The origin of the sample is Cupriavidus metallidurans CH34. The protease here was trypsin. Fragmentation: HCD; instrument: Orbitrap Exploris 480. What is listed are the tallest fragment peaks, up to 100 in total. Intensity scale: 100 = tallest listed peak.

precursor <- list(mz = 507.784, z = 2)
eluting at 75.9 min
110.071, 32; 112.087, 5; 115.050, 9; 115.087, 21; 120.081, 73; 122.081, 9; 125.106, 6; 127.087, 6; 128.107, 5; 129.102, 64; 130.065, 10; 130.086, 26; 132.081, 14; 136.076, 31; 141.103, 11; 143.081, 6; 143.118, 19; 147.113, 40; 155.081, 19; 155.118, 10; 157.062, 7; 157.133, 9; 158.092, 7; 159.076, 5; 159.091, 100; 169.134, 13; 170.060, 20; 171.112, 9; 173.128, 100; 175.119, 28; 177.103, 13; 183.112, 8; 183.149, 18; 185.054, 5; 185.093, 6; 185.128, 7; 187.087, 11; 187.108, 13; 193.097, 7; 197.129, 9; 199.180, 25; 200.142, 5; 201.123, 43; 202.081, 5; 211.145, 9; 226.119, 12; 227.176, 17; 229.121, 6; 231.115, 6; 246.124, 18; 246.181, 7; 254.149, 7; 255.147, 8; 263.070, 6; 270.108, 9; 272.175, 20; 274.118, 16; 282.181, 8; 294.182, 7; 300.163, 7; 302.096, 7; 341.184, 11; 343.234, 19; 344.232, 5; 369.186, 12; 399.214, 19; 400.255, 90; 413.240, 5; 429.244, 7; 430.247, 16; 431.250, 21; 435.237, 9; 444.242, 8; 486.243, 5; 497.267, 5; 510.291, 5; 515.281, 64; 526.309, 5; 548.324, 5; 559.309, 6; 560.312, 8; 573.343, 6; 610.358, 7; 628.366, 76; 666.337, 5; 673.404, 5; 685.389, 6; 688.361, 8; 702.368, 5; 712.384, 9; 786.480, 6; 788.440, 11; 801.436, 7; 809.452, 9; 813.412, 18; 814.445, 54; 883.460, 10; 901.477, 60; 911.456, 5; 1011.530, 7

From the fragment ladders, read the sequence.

The precursor at m/z 507.784, charge 2+, has a neutral mass of 1013.553 Da.

Take water plus a proton (19.018) as the start and read the y series from the C-terminus:
y1 147.113: +128.095 = K
y2 246.181: +99.068 = V
y3 343.234: +97.053 = P
y4 400.255: +57.021 = G
y5 515.281: +115.026 = D
y6 628.366: +113.085 = L/I
y7 814.445: +186.079 = W
y8 901.477: +87.032 = S
From the last y ion to the intact peptide (MH+): 113.08 = L/I

With a calculated mass of 1013.555 Da, LSWIDGPVK is the matched peptide. Note that the steps do not separate L from I.

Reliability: very strong
Peaks accounted for: 127.09 = internal GP-CO | 129.10 = y_1-H2O+ | 130.09 = y_1-NH3+ | 147.11 = y_1+ | 155.08 = internal GP | 159.09 = imm W | 169.13 = internal PV-CO | 173.13 = a_2+ | 183.11 = b_2-H2O+ | 197.13 = internal PV | 201.12 = b_2+ | 246.12 = internal SW-CO | 246.18 = y_2+ | 254.15 = internal GPV | 270.11 = internal DGP | 274.12 = internal SW | 343.23 = y_3+ | 399.21 = y_7-NH3++ | 400.26 = y_4+ | 497.27 = y_5-H2O+ | 515.28 = y_5+ | 610.36 = y_6-H2O+ | 628.37 = y_6+ | 814.45 = y_7+ | 883.46 = y_8-H2O+ | 901.48 = y_8+